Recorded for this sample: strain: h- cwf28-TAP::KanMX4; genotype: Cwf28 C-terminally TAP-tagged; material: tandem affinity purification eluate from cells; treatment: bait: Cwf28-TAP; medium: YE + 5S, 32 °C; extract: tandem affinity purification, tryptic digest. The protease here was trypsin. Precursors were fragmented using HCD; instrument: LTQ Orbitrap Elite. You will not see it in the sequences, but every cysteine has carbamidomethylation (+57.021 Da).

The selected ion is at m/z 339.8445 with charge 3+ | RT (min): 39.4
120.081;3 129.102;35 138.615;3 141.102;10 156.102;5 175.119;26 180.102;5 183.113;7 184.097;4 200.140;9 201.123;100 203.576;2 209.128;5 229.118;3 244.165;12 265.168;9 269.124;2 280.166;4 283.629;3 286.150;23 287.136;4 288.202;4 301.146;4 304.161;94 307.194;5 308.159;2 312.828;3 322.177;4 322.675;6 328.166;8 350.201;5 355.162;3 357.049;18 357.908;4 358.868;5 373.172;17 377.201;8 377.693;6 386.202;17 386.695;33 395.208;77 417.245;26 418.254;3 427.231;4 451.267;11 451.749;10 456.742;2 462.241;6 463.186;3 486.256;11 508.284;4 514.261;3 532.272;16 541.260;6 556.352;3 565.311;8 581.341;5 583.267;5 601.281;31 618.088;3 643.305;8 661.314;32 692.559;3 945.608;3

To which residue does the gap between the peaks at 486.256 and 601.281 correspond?
The match is aspartate (D): gap 115.025, residue mass 115.027.

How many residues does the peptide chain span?
8 amino acid residues.

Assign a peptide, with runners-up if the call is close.
DIKEDLER
Reliability: high, 99%

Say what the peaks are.
y1 (175.12); a2 (201.12); y3++ (209.13); b2 (229.12); y2-H2O (286.15); y2-NH3 (287.14); b5++ (301.15); y2 (304.16); int KED-H2O (355.16); int KED (373.17); y6-H2O++ (386.20); y6-NH3++ (386.70); y6++ (395.21); y3 (417.25); y7++ (451.75); b4 (486.26); y4-H2O (514.26); y4 (532.27); b5-H2O (583.27); b5 (601.28); y5-H2O (643.31); y5 (661.31)